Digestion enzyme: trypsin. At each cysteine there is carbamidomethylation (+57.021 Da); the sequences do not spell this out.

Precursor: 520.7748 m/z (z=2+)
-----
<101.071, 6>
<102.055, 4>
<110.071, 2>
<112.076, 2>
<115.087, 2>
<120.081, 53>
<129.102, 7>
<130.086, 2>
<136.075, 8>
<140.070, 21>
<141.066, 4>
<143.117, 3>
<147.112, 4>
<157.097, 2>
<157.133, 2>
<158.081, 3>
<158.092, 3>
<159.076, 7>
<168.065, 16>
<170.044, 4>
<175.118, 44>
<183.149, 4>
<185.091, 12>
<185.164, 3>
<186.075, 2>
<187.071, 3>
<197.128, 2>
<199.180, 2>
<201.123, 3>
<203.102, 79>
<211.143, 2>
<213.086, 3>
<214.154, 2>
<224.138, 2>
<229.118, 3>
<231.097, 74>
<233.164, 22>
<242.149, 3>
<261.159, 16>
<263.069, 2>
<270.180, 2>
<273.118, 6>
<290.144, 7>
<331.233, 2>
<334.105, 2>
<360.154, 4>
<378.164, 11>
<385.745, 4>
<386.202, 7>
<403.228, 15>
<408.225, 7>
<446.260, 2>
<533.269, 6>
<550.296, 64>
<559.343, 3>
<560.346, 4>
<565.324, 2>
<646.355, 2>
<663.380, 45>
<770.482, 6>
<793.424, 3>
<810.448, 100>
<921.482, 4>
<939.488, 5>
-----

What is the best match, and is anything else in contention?
1. TEFLFLDR (99%)

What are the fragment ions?
102.055,imm E
120.081,imm F
158.092,y1-NH3
175.118,y1
201.123,internal LD-CO
203.102,a2
213.086,b2-H2O
229.118,internal LD
231.097,b2
233.164,internal FL-CO
261.159,internal FL
273.118,y2-NH3
290.144,y2
360.154,b3-H2O
378.164,b3
386.202,y3-NH3
403.228,y3
408.225,internal FLF
533.269,y4-NH3
550.296,y4
646.355,y5-NH3
663.380,y5
793.424,y6-NH3
810.448,y6
921.482,y7-H2O
939.488,y7

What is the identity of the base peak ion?
The peak at m/z 810.448 is y6: the last 6 residues (FLFLDR), charge 1+.